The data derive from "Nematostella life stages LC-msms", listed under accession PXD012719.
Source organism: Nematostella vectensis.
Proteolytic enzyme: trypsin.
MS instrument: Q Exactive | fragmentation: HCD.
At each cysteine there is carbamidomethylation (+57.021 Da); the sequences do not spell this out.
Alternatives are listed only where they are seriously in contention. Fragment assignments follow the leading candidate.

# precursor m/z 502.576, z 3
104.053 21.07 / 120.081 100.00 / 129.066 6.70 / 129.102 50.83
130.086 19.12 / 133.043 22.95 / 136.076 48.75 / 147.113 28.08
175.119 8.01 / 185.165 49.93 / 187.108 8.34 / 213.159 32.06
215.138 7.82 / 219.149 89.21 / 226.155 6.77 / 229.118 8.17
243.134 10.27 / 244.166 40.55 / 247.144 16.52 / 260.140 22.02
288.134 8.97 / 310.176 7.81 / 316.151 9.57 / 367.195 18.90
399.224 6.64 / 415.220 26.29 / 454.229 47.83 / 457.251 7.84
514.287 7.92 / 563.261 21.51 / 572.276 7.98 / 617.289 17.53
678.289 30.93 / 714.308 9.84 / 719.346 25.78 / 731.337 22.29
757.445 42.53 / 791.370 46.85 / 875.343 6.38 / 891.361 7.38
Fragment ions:
147.113 y1 +K
310.176 y2 +Y
367.195 y3 +G
454.229 y4 +S
617.289 y5 +Y
731.337 y6 +N
891.361 y7 +C
260.140 b2 +MK
129.102 y1-H2O
130.086 y1-NH3
714.308 y6-NH3
104.053 imm(M)
133.043 imm(C(cam))
136.076 imm(Y)
Candidates, best first: {"MKLELCNYSGYK": 0.99}
PTMs: only the fixed ones | Monoisotopic mass: 1504.7054 Da | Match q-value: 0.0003 | From protein: Large ribosomal subunit protein eL24 (NEMVEDRAFT_v1g247521, A7SUQ5) | Location: 1-12 | Taxon: Nematostella vectensis | Stretches of unproven order: M1-K2, L3-L5